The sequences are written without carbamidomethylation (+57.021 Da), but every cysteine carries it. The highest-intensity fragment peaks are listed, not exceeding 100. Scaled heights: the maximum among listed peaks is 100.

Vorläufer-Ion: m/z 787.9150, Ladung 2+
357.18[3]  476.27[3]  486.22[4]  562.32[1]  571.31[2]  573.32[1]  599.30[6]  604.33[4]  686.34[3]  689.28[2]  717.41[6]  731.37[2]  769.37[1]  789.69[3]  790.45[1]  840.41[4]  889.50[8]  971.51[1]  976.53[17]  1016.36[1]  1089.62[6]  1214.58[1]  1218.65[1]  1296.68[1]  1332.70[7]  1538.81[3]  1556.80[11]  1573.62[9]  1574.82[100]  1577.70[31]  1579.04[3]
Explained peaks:
y(3) +DK(hib)K	476.27
y(4) +Q	604.33
y(5) +L	717.41
y(7) +TA	889.50
y(8) +S	976.53
y(9) +L	1089.62
y(10) +E	1218.65
y(11) +N	1332.70
y(12)(2+) +E	731.37
b(3) +LEN	357.18
b(4) +E	486.22
b(5) +L	599.30
b(6) +S	686.34
b(9) +TAL	971.51
b(11) +QD	1214.58
b(7)-H2O	769.37
b(8)-H2O	840.41
a(5)	571.31
parent	1574.82
Proposed peptide: LENELSTALQDK(hib)K
Assignment confidence: fairly high
Modified residues: hydroxyisobutyrylation on K12
Theoretical neutral mass: 1573.8199 Da
Precursor mass error: -2.8 ppm
Matched intensity: 73%
Cleavages seen: 10 of 12
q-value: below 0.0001
Protein's organism: Mus musculus

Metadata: The sample material stems from Mus musculus. Conditions of this sample: material: kidney. Protease: trypsin. Mass spectrometer used: timsTOF Pro. Peaks come from MaxQuant's processed lists, in which most multiply charged fragments are given as 1+.